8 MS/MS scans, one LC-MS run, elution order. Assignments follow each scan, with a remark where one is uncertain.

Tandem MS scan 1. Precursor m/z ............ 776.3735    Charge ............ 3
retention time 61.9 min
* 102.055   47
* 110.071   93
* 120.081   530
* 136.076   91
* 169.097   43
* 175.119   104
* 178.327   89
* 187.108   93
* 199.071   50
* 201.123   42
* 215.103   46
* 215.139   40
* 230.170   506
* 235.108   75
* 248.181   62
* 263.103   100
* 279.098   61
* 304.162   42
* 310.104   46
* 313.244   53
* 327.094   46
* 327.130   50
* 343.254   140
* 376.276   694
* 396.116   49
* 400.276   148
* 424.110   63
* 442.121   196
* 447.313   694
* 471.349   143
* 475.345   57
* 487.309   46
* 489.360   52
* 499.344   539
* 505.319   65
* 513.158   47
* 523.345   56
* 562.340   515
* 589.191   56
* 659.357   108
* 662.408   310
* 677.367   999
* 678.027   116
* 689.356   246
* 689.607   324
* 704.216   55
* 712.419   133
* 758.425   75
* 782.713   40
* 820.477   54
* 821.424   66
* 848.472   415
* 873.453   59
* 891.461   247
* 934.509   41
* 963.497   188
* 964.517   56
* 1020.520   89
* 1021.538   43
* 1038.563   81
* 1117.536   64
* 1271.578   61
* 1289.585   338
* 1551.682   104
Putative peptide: (tmt)-LGVYDADGD(-h2o)GDFDVDDAK(tmt)
Match probability: 80%
Other candidates: (tmt)-LGVYDADGDGD(-h2o)FDVDDAK(tmt) [10%]
The site of the modification is ambiguous.
From protein: Aspartyl/asparaginyl beta-hydroxylase (Asph, Q8BSY0)
Fragment matches, taking the likeliest candidate: 120.081 -> Imm-F, 136.076 -> Imm-Y, 187.108 -> internal DV-CO, 215.103 -> internal DV, 230.170 -> whole tag, 235.108 -> internal DF-CO, 263.103 -> internal DF, 279.098 -> internal YD, 327.094 -> internal DGD(-h2o)G, 343.254 -> b1, 376.276 -> y1, 400.276 -> b2, 447.313 -> y2, 471.349 -> a3, 499.344 -> b3, 562.340 -> y3, 659.357 -> y4-H2O, 662.408 -> b4, 677.367 -> y4, 758.425 -> y5-H2O, 820.477 -> a6, 848.472 -> b6, 873.453 -> y6-H2O, 891.461 -> y6, 963.497 -> b7, 1020.520 -> b8, 1117.536 -> b9, 1271.578 -> b11-H2O, 1289.585 -> b11, 1551.682 -> b13

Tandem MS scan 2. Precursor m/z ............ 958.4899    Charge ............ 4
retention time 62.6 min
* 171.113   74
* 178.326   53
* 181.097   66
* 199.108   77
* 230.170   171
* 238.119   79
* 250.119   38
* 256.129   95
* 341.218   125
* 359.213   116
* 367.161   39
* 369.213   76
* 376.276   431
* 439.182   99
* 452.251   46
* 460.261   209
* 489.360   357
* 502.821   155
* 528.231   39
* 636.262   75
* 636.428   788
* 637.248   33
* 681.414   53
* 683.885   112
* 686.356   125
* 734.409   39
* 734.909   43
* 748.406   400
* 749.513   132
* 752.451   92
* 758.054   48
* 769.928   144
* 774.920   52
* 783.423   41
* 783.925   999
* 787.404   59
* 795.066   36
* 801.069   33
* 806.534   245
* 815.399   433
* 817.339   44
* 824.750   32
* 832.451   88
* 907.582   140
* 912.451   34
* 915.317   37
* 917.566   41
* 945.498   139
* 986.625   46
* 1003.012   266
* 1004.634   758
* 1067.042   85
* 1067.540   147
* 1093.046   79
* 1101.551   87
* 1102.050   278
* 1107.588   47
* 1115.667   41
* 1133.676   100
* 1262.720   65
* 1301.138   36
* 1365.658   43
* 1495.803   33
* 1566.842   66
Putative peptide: (tmt)-Q(deam)T(ph)PEEPPK(tmt)EAPPEDQSPTAEEPTGIFLK(tmt)
Match probability: 90%
Chemical formula: C159[13C]12H268N34[15N]3O59P | Explained intensity: 54% | Bonds covered: 10 of 27 | From protein: Myosin-binding protein C, fast-type (Mybpc2, Q5XKE0) | Order taken from the database: T2-A19
Fragment matches: 171.113 -> internal GI, 181.097 -> internal PT-H2O, 199.108 -> internal PT, 230.170 -> whole tag, 238.119 -> internal PTG-H2O, 256.129 -> internal PTG, 359.213 -> b1, 369.213 -> internal PTGI, 376.276 -> y1, 439.182 -> internal PPED, 489.360 -> y2, 502.821 -> y7++, 528.231 -> internal PTAEE, 636.428 -> y3, 681.414 -> internal EPPK(tmt), 749.513 -> y4, 752.451 -> internal PPK(tmt)EA, 774.920 -> b10-H3PO4++, 806.534 -> y5, 815.399 -> b10-NH3++, 907.582 -> y6, 912.451 -> b12-NH3++, 986.625 -> y7-H2O, 1004.634 -> y7, 1101.551 -> b16-H3PO4++, 1115.667 -> y8-H2O, 1133.676 -> y8, 1262.720 -> y9

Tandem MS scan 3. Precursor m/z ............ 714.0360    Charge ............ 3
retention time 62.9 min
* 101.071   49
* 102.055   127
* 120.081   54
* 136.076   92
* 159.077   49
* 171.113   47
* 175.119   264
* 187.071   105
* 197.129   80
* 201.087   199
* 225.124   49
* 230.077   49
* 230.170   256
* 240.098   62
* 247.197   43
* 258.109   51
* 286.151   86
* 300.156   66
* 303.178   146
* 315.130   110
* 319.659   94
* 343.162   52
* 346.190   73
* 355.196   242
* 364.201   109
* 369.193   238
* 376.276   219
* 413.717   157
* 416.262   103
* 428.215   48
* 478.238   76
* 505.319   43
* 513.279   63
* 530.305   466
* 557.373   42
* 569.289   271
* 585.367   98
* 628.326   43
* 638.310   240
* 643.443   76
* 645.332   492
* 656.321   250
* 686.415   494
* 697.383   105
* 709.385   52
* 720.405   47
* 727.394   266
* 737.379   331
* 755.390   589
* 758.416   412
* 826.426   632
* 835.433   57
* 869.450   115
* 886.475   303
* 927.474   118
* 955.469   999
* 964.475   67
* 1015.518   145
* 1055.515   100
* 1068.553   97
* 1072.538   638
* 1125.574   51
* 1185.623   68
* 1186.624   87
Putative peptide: (tmt)-H(ox)ADSVAELGEQIDNLQR
Match probability: 70%
Fragment matches: 101.071 -> Imm-Q, 102.055 -> Imm-E, 159.077 -> internal AD-CO, 171.113 -> internal VA, 175.119 -> y1, 187.071 -> internal AD, 201.087 -> internal AE, 230.077 -> internal DN, 230.170 -> whole tag, 240.098 -> internal EQ-H2O, 258.109 -> internal EQ, 286.151 -> y2-NH3, 300.156 -> internal VAE, 303.178 -> y2, 315.130 -> internal GEQ, 319.659 -> b4-H2O++, 343.162 -> internal IDN, 369.193 -> b5-H2O++, 413.717 -> b6++, 416.262 -> y3, 428.215 -> internal LGEQ, 478.238 -> b7++, 513.279 -> y4-NH3, 530.305 -> y4, 569.289 -> b3, 628.326 -> a4, 638.310 -> b4-H2O, 645.332 -> y5, 656.321 -> b4, 727.394 -> a5, 737.379 -> b5-H2O, 755.390 -> b5, 758.416 -> y6, 826.426 -> b6, 869.450 -> y7-NH3, 886.475 -> y7, 927.474 -> a7, 955.469 -> b7, 1015.518 -> y8, 1055.515 -> y9-NH3, 1068.553 -> b8, 1072.538 -> y9, 1125.574 -> b9, 1185.623 -> y10, 1186.624 -> y10 isotope

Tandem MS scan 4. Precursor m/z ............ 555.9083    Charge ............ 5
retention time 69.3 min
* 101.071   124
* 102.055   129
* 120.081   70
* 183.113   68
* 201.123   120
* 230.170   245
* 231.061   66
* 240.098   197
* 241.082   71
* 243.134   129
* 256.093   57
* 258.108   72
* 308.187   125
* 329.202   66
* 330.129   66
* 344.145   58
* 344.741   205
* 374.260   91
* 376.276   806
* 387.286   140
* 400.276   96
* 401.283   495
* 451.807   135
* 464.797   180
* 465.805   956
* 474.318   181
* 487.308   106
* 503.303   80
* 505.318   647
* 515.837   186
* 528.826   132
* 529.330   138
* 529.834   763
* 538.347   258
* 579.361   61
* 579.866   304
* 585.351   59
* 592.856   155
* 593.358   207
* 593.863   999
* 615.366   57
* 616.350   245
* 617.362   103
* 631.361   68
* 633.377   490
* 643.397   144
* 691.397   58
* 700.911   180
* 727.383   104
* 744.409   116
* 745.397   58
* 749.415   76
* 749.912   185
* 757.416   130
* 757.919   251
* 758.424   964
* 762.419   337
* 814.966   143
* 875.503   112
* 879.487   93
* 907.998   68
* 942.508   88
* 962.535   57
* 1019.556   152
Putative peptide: (tmt)-VK(tmt)LEQ(deam)QVDDLEGSLEQEK(tmt)
Match probability: 80%
Other candidates: (tmt)-VK(tmt)LEQQ(deam)VDDLEGSLEQEK(tmt) [15%]
The site of the modification is ambiguous.
Fragment matches, taking the likeliest candidate: 101.071 -> Imm-Q, 102.055 -> Imm-E, 230.170 -> whole tag, 308.187 -> y3-H2O++, 330.129 -> internal VDD, 344.145 -> internal DDL, 376.276 -> y1, 487.308 -> y2-H2O, 505.318 -> y2, 615.366 -> y3-H2O, 616.350 -> y3-NH3, 633.377 -> y3, 744.409 -> y4-H2O, 745.397 -> y4-NH3, 749.415 -> b9-NH3++, 757.919 -> b9++, 762.419 -> y4, 875.503 -> y5, 942.508 -> b13-NH3++, 962.535 -> y6, 1019.556 -> y7

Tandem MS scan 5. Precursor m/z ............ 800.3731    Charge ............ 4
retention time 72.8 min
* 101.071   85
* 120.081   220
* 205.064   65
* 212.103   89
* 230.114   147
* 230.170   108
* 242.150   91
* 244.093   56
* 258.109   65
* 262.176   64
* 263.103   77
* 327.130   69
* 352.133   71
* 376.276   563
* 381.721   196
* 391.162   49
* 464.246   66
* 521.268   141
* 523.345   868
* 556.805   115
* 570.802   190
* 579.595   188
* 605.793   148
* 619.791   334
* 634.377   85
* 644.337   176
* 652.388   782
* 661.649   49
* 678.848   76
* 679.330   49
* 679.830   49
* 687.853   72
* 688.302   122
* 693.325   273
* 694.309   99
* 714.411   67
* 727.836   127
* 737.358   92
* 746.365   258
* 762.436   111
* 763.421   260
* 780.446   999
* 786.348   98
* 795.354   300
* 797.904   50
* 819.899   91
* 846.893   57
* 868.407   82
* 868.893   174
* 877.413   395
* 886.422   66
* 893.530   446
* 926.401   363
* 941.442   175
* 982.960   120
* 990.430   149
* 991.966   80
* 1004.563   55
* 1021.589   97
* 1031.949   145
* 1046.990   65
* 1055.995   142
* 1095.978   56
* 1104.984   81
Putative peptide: (tmt)-RIEGGS(ph)SN(deam)VFSM(ox)FEQT(ph)QIQEFK(tmt) with an M+1 precursor
Match probability: 60%
Other candidates: (tmt)-RIEGGS(ph)S(ph)NVFSM(ox)FEQTQIQEFK(tmt) with an M+2 precursor [10%]; (tmt)-RIEGGSS(ph)NVFS(ph)M(ox)FEQTQIQEFK(tmt) with an M+2 precursor [10%]; (tmt)-RIEGGS(ph)SNVFS(ph)M(ox)FEQTQIQEFK(tmt) with an M+2 precursor [5%]
Fragment matches, taking the likeliest candidate: 101.071 -> Imm-Q, 120.081 -> Imm-F, 230.114 -> internal EQ-CO, 230.170 -> whole tag, 242.150 -> internal QI, 244.093 -> internal EGG, 258.109 -> internal EQ, 262.176 -> y2++, 376.276 -> y1, 381.721 -> y4-H2O++, 523.345 -> y2, 556.805 -> b9-H3PO4++, 605.793 -> b9++, 634.377 -> y3-H2O, 652.388 -> y3, 762.436 -> y4-H2O, 763.421 -> y4-NH3, 780.446 -> y4, 868.407 -> y11-H2O++, 868.893 -> y11-NH3++, 877.413 -> y11++, 893.530 -> y5, 1004.563 -> y6-NH3, 1021.589 -> y6

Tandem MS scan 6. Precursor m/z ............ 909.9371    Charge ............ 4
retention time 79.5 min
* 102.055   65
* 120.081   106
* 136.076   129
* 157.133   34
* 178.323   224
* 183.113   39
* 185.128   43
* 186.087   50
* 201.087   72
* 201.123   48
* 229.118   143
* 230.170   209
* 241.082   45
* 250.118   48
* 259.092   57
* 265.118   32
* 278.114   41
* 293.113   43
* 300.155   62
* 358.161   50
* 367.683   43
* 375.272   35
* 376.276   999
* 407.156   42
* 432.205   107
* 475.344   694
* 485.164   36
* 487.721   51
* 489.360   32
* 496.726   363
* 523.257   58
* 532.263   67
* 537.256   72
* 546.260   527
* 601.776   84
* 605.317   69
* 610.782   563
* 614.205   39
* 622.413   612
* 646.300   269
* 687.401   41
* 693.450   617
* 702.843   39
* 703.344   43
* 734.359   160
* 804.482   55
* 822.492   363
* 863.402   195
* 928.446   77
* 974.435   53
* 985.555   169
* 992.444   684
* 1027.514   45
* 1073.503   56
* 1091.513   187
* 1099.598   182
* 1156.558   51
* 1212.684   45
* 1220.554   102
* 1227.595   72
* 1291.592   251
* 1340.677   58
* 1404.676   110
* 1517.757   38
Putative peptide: (tmt)-M(ox)K(succ)EEEVEALLAGQEDSNGC(mmts)INYEAFVK(tmt)
Match probability: 90%
Chemical formula: C150[13C]8H248N34[15N]2O55S3 | Explained intensity: 94% | Bonds covered: 17 of 26 | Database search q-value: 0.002 | From protein: Myosin light chain 1/3, skeletal muscle isoform (Myl1, P05977) | Order taken from the database: M1-K2, A11-C19
Fragment matches: 102.055 -> Imm-E, 120.081 -> Imm-F, 136.076 -> Imm-Y, 157.133 -> internal AL-CO, 185.128 -> internal AL, 186.087 -> internal GQ, 201.087 -> internal EA, 201.123 -> internal EV-CO, 229.118 -> internal EV, 230.170 -> whole tag, 241.082 -> internal EE-H2O, 250.118 -> internal NY-CO, 259.092 -> internal EE, 265.118 -> internal YE-CO, 278.114 -> internal NY, 293.113 -> internal YE, 300.155 -> internal VEA, 358.161 -> internal K(succ)E, 367.683 -> b3++, 376.276 -> y1, 407.156 -> internal NYE, 432.205 -> b4++, 475.344 -> y2, 487.721 -> b5-H2O++, 496.726 -> b5++, 537.256 -> b6-H2O++, 546.260 -> b6++, 601.776 -> b7-H2O++, 605.317 -> b2, 610.782 -> b7++, 622.413 -> y3, 646.300 -> b8++, 693.450 -> y4, 702.843 -> b9++, 703.344 -> b9++ isotope, 734.359 -> b3, 804.482 -> y5-H2O, 822.492 -> y5, 863.402 -> b4, 928.446 -> b5-CH4SO, 974.435 -> b5-H2O, 985.555 -> y6, 992.444 -> b5, 1027.514 -> b6-CH4SO, 1073.503 -> b6-H2O, 1091.513 -> b6, 1099.598 -> y7, 1156.558 -> b7-CH4SO, 1212.684 -> y8, 1220.554 -> b7, 1227.595 -> b8-CH4SO, 1291.592 -> b8, 1340.677 -> b9-CH4SO, 1404.676 -> b9, 1517.757 -> b10

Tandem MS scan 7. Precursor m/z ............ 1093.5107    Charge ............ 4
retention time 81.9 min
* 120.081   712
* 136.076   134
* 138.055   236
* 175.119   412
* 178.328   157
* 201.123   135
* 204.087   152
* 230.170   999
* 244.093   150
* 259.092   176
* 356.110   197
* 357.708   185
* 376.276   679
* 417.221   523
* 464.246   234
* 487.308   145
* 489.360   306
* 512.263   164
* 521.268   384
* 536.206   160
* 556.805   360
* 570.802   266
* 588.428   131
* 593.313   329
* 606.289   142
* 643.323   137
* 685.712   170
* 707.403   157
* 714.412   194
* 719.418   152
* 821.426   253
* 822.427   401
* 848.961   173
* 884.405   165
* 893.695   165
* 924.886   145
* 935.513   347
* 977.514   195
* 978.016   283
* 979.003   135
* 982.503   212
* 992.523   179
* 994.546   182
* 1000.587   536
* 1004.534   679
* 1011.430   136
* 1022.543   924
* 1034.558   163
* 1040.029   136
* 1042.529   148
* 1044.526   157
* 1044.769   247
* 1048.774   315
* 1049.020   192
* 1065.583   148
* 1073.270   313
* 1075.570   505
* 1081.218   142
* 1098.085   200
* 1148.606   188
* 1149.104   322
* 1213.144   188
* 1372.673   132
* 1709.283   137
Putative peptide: (tmt)-RAGAEGSS(ph)NVFS(ph)MFDQTQIQEFK(tmt)EAFTVIDQNR with an M+2 precursor
Match probability: 25%
Other candidates: (tmt)-RAGAEGSS(ph)NVFSMFDQT(ph)QIQEFK(tmt)EAFTVIDQNR with an M+2 precursor [20%]; (tmt)-RAGAEGS(ph)SNVFS(ph)MFDQTQIQEFK(tmt)EAFTVIDQNR with an M+2 precursor [20%]; (tmt)-RAGAEGS(ph)SNVFSMFDQT(ph)QIQEFK(tmt)EAFTVIDQNR with an M+2 precursor [15%]
The site of the modification is ambiguous.
Fragment matches, taking the likeliest candidate: 120.081 -> Imm-F, 175.119 -> y1, 230.170 -> whole tag, 357.708 -> b5++, 417.221 -> y3, 464.246 -> b8-H3PO4++, 521.268 -> b9-H3PO4++, 570.802 -> b10-H3PO4++, 714.412 -> b5, 848.961 -> y12++, 977.514 -> y14++, 978.016 -> y14++ isotope, 992.523 -> y8, 1098.085 -> y16++, 1148.606 -> y17++, 1149.104 -> y17++ isotope

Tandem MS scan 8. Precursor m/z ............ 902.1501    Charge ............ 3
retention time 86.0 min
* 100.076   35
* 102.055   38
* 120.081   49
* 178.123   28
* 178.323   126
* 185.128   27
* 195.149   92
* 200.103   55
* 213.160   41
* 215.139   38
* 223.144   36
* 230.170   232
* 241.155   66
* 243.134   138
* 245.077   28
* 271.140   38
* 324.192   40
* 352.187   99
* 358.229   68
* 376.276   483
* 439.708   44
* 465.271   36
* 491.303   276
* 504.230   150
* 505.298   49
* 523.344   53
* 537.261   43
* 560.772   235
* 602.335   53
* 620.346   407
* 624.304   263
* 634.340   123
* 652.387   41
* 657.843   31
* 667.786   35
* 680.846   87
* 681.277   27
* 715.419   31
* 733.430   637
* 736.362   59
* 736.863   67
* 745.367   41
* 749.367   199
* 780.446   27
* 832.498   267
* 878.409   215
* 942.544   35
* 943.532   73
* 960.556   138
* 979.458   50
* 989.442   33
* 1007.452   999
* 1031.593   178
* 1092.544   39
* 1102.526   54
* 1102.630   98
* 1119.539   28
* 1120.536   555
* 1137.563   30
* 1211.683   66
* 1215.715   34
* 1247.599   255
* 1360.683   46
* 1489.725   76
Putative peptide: (tmt)-QFEM(ox)EE(-h2o)LILELAAQVLEDK(tmt)
Match probability: 45%
Other candidates: (tmt)-QFEM(ox)E(-h2o)ELILELAAQVLEDK(tmt) [40%]
The site of the modification is ambiguous.
From protein: Calsequestrin-1 (Casq1, O09165)
Fragment matches, taking the likeliest candidate: 102.055 -> Imm-E, 120.081 -> Imm-F, 185.128 -> internal LA, 200.103 -> internal AQ, 213.160 -> internal VL, 215.139 -> internal LE-CO, 230.170 -> whole tag, 243.134 -> internal LE, 245.077 -> internal ED, 271.140 -> internal AAQ, 358.229 -> b1, 376.276 -> y1, 491.303 -> y2, 505.298 -> b2, 602.335 -> y3-H2O, 620.346 -> y3, 634.340 -> b3, 715.419 -> y4-H2O, 733.430 -> y4, 832.498 -> y5, 942.544 -> y6-H2O, 943.532 -> y6-NH3, 960.556 -> y6, 1031.593 -> y7, 1102.630 -> y8, 1215.715 -> y9

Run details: The specimen is from Mus musculus. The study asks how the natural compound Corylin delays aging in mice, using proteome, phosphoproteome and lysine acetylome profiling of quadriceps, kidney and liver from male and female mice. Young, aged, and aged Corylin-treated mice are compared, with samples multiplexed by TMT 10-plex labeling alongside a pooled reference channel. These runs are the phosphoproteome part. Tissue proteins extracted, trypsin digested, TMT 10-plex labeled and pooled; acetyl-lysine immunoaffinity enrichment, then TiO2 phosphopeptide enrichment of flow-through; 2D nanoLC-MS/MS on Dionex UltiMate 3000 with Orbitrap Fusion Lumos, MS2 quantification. The digesting enzyme was trypsin. Instrument | Orbitrap Fusion Lumos.